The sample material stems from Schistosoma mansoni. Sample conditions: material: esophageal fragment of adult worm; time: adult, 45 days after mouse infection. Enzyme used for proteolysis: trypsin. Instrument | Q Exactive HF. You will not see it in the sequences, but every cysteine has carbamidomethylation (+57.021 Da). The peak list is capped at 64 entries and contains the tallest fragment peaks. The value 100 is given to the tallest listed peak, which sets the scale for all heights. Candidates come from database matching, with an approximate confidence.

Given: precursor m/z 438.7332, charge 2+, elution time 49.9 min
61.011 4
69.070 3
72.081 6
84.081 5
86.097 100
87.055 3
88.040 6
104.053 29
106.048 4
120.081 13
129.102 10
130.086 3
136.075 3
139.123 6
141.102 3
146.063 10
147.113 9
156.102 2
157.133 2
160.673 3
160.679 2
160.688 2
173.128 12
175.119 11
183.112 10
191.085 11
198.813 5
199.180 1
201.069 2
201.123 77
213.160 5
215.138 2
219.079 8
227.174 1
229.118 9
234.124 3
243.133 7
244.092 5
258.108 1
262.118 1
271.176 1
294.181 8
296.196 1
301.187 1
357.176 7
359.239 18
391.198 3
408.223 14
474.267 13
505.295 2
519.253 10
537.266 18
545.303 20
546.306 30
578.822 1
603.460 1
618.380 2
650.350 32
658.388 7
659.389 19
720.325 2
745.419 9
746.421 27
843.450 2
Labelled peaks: y1 at 175.119; y3 at 359.239; y4 at 474.267; y5 at 545.303; y6 at 658.388; y7 at 745.419; b2 at 219.079; y2-NH3 at 271.176; b2-H2O at 201.069; a2 at 191.085; internal ADA at 258.108; immonium L/I at 86.097; immonium D at 88.040; immonium M at 104.053
Shortlist: {"MSIADALR": 0.99}
Elemental formula: C36H65N11O12S
Bonds covered: 6 of 7
Species: Schistosoma mansoni
Order not fixed by the main ion series: A6-L7